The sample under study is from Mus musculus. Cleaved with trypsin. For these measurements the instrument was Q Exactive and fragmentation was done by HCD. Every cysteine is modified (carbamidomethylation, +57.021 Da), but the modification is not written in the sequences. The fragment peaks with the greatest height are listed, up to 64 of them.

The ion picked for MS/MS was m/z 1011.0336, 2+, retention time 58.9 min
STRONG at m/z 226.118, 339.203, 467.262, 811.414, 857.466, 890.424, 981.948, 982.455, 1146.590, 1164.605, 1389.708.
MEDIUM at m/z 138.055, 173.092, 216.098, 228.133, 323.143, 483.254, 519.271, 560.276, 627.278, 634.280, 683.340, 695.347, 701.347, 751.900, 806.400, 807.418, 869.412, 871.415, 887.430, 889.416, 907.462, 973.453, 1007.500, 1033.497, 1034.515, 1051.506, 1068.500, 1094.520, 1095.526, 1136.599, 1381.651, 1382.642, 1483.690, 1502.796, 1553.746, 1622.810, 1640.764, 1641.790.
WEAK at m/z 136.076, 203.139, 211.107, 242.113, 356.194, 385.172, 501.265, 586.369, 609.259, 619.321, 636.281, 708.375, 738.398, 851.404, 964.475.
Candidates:
* VQQAELHTGSLPQIQSTAL (confidence 0.99)
Modified residues: none | Theoretical neutral mass: 2020.0589 Da | Matched intensity: 45% | Bonds covered: 10 of 18 | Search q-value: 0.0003 | Protein match: Acetyl-CoA carboxylase 1 (Acaca, Q5SWU9) | Location: 825-843 | Protein's organism: Mus musculus | Residues the ladder does not order: V1-Q2, A4-H7, P12-Q13, Q15-T17, A18-L19
Assigned peaks: y2 (203.139) | b2-NH3 (211.107) | b2 (228.133) | LPQ internal (339.203) | b3 (356.194) | PQIQ internal (467.262) | y5-H2O (501.265) | y5 (519.271) | b13^2 (695.347) | b14^2 (751.900) | b7 (806.400) | b15-NH3^2 (807.418) | y8 (857.466) | b8-NH3 (890.424) | b8 (907.462) | b9 (964.475) | b10-H2O (1033.497) | b10 (1051.506) | a11 (1136.599) | b11-H2O (1146.590) | b11 (1164.605) | b13 (1389.708) | b14 (1502.796)